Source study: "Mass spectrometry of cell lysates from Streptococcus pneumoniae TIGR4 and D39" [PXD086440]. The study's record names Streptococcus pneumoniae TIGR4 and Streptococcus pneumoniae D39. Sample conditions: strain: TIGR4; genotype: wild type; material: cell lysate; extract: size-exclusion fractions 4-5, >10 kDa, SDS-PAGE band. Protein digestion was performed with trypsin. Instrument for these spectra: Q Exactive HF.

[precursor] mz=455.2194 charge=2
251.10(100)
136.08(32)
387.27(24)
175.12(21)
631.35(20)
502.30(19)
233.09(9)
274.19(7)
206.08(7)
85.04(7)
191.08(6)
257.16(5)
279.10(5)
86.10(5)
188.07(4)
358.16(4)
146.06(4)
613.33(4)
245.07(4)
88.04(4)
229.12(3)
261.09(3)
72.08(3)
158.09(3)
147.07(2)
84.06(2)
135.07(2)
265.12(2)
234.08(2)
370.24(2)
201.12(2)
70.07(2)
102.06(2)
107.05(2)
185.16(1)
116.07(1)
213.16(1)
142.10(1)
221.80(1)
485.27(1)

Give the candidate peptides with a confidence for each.
DYEDLVR
Est. probability: 99%

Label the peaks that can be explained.
mz,ion
72.08,imm V
86.10,imm L/I
88.04,a1
102.06,imm E
136.08,imm Y
158.09,y1-NH3
175.12,y1
185.16,int LV-CO
201.12,int DL-CO
213.16,int LV
229.12,int DL
251.10,a2
257.16,y2-NH3
261.09,b2-H2O
274.19,y2
279.10,b2
370.24,y3-NH3
387.27,y3
485.27,y4-NH3
502.30,y4
613.33,y5-H2O

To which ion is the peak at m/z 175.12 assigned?
The signal at m/z 175.12 corresponds to y1, namely the last residue (R), charge 1+.